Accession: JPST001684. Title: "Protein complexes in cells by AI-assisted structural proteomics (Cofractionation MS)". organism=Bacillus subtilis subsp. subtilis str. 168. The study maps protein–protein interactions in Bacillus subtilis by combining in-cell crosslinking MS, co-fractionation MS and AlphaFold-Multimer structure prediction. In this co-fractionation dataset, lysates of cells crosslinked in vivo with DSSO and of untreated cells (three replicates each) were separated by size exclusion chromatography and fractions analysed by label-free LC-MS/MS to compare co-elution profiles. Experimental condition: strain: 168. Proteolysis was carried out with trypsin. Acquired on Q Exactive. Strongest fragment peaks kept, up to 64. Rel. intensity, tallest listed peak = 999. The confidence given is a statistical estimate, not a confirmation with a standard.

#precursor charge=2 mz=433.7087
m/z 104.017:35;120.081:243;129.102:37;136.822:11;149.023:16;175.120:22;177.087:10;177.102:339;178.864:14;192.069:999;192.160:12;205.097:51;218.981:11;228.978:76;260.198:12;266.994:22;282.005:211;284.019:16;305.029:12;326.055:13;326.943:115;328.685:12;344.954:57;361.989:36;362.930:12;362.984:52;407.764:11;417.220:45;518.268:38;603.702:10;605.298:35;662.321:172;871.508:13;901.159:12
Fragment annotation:
* 175.120 = y1 +R
* 417.220 = y4 +GQG
* 518.268 = y5 +T
* 605.298 = y6 +S
* 662.321 = y7 +G
* 205.097 = b2 +GF
* 177.102 = a2
* 120.081 = imm F
Match: GFGSTGQGR (0.99)
Monoisotopic mass: 865.4042 Da | Mass error: -1.6 ppm | Cleavages seen: 5 of 8 | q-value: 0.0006 | Protein: Type II methyltransferase M1.BsuMI (ydiO, O34939)